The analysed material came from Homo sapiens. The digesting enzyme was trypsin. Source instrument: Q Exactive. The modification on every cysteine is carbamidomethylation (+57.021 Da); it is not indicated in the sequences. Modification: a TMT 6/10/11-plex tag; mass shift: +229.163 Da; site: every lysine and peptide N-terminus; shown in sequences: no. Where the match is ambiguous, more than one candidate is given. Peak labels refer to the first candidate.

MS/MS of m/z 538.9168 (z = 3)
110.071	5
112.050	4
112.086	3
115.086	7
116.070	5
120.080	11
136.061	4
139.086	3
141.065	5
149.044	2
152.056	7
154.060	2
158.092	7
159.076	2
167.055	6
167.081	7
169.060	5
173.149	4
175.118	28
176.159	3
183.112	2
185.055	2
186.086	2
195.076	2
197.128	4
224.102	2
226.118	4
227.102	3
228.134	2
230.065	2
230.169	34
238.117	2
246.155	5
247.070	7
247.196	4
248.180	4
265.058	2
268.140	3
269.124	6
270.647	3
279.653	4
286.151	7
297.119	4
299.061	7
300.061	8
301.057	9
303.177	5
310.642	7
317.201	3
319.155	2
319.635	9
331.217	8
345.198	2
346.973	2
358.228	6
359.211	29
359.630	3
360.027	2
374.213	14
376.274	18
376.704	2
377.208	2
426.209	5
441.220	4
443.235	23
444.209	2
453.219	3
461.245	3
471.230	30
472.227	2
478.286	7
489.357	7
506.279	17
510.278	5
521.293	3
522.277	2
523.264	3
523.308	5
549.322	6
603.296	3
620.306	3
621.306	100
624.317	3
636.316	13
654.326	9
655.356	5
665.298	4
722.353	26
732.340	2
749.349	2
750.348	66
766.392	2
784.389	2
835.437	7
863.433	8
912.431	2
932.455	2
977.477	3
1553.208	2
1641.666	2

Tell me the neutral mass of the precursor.
Result 1613.729 Da; calc: (m/z − 1.00728) × 3.

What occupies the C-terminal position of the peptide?
Arginine, R.

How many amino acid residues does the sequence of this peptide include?
A total of 11 residues.

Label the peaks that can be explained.
175.118 y(1), 303.177 y(2), 374.213 y(3), 319.635 y(5)^2, 359.211 b(1), 506.279 b(2), 621.306 b(3), 750.348 b(4), 863.433 b(5), 977.477 b(6), 158.092 y(1)-NH3, 286.151 y(2)-NH3, 443.235 y(4)-H3PO4, 270.647 y(5)-H3PO4^2, 654.326 y(6)-H3PO4, 603.296 b(3)-H2O, 732.340 b(4)-H2O, 331.217 a(1), 478.286 a(2), 722.353 a(4), 835.437 a(5), 228.134 int LN, 265.058 int PS(+79.97), 112.086 immonium R-NH3, 120.080 immonium F, 230.169 tag ion

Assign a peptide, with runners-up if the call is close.
EFDELNPS(+79.97)AQR
Chance of being right: 99%

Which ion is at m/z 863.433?
The m/z 863.433 peak is b(5), meaning the first 5 residues (EFDEL), charge 1+.

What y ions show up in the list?
y1, y2, y3 and y5.

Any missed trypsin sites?
None were missed.